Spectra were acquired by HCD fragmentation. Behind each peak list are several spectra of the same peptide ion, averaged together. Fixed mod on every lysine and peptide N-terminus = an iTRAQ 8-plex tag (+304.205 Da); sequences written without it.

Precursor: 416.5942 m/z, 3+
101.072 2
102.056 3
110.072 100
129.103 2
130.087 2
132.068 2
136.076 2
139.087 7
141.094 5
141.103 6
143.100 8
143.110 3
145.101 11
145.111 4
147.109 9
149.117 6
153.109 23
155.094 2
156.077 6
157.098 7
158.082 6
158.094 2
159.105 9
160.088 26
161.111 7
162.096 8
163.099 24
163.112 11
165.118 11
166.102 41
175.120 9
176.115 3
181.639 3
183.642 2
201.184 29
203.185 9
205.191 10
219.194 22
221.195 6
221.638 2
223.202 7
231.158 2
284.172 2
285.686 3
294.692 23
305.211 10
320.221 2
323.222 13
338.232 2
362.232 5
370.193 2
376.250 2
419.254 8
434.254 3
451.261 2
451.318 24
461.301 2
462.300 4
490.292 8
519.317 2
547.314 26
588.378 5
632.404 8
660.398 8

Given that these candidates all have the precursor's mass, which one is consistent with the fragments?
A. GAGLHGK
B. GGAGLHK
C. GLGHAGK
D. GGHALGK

Option: B; peptide: GGAGLHK.

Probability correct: 99%
Peak identities:
- y1, 451.318
- y2, 588.378
- y2^2, 294.692
- b1, 362.232
- b2, 419.254
- b3, 490.292
- b4, 547.314
- b5, 660.398
- a3, 462.300
- a4, 519.317
- a5, 632.404
- imm(H), 110.072
- cleaved tag, 305.211